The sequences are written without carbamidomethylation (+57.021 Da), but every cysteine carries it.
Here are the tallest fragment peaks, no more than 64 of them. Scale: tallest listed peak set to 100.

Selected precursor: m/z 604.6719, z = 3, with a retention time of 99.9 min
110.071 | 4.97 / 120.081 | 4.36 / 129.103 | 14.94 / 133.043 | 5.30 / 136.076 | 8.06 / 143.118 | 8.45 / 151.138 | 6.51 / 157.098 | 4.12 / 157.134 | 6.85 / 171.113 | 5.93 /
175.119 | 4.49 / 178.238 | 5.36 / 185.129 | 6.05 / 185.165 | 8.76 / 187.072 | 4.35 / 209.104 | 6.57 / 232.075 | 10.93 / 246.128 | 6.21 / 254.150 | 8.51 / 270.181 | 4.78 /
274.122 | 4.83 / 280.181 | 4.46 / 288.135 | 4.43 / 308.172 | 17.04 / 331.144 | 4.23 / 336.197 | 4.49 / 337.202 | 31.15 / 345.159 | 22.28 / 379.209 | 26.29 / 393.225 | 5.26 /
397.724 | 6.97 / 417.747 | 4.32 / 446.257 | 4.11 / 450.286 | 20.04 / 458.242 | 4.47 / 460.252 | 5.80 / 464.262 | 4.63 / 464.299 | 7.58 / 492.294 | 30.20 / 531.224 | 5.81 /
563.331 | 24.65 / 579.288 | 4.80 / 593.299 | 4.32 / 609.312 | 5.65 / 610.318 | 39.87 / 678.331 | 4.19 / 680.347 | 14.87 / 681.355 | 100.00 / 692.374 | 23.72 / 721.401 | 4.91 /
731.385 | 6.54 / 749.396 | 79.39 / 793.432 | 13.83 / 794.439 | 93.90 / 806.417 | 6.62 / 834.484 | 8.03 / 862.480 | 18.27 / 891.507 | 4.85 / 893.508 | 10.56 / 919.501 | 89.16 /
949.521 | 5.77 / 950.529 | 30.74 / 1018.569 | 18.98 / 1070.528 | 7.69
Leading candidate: VAHALAEGLGVIACIGEK[+4.0251]
Reliability: 0.99
Modifications: a SILAC label on K18
Mass error: +1.4 ppm
Share of listed intensity explained: 86%
Cleavages seen: 16 of 17
From protein: Triosephosphate isomerase (TPI1, P60174)
Location: 114-131
Organism: Homo sapiens
Assignments: 681.36 = y(6), 794.44 = y(7), 919.50 = b(10), 749.40 = b(8), 610.32 = y(5), 337.20 = y(3), 950.53 = y(9), 492.29 = b(5), 379.21 = b(4), 563.33 = b(6), 692.37 = b(7), 345.16 = int. IAC, 450.29 = y(4), 1018.57 = b(11), 862.48 = b(9), 308.17 = b(3), 129.10 = int. GV-CO, 232.08 = int. AC, 893.51 = y(8), 143.12 = a(2), 834.48 = a(9), 464.30 = a(5), 397.72 = y(7)^2, 157.13 = int. AL-CO, 209.10 = int. AH, 731.39 = b(8)-H2O, 151.14 = y(1), 246.13 = int. CI-CO, 185.13 = int. AL, 171.11 = b(2), 460.25 = b(10)^2, 133.04 = immonium C(cam), 393.23 = int. AHAL, 110.07 = immonium H, 721.40 = a(8), 891.51 = a(10), 274.12 = int. CI, 270.18 = int. LGV, 458.24 = int. IACI, 280.18 = y(2), 187.07 = int. EG, 331.14 = int. CIG, 157.10 = int. GV

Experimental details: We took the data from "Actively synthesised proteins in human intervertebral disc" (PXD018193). Sample organism: Homo sapiens. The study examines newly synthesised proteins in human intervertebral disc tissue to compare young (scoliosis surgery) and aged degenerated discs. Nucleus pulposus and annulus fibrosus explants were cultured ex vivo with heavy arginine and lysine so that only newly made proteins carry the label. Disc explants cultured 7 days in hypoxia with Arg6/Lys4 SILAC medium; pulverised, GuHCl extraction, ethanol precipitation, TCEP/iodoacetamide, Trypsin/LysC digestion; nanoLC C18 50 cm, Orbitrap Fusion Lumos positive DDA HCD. Recorded for this sample: material: nucleus pulposus; clinical group: adolescent idiopathic scoliosis (young, non-degenerated); treatment: ex vivo explant culture with heavy arginine and lysine in hypoxia (1% oxygen); time: 7 days; medium: arginine- and lysine-free alpha-MEM with 10% dialysed FBS, Arg6 and Lys4. The protease used was trypsin. How were the spectra acquired? On Orbitrap Fusion Lumos, using HCD.